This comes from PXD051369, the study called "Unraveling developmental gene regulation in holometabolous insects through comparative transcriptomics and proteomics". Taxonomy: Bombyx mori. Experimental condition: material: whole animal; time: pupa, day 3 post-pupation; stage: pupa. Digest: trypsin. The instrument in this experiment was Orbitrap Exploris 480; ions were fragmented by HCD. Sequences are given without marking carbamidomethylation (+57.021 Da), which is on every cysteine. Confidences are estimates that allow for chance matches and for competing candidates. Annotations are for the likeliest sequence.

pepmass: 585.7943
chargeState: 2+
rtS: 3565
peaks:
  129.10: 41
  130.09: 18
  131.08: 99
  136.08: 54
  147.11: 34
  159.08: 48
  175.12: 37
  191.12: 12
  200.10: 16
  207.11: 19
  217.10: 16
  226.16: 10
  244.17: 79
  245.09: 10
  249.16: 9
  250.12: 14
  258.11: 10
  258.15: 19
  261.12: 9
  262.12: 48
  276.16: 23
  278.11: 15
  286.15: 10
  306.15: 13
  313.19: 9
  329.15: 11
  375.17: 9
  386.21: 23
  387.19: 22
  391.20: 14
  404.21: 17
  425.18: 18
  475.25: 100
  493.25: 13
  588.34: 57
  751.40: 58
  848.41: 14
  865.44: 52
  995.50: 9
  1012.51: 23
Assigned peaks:
ion	m/z
y1	147.11
y2	276.16
y3	404.21
y4	475.25
y5	588.34
y6	751.40
y7	865.44
y8	1012.51
b2	159.08
b3	306.15
y1-H2O	129.10
y1-NH3	130.09
y2-H2O	258.15
y3-H2O	386.21
y3-NH3	387.19
y5-NH3++	286.15
y7-NH3	848.41
a2	131.08
internal AQ	200.10
internal NY-CO	250.12
internal QE	258.11
internal FN	262.12
internal NY	278.11
internal IAQ	313.19
internal AQE	329.15
internal NYI	391.20
internal FNY	425.18
imm(Y)	136.08
ID: SAFNYIAQEK (prob. 99%)
Molecular formula: C53H79N13O17
Precursor mass error: +2.0 ppm
Share of listed intensity explained: 79%
Bond coverage: 8 of 9
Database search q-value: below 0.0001
Observed mass: 1169.574 Da
Residues the ladder does not order: S1-A2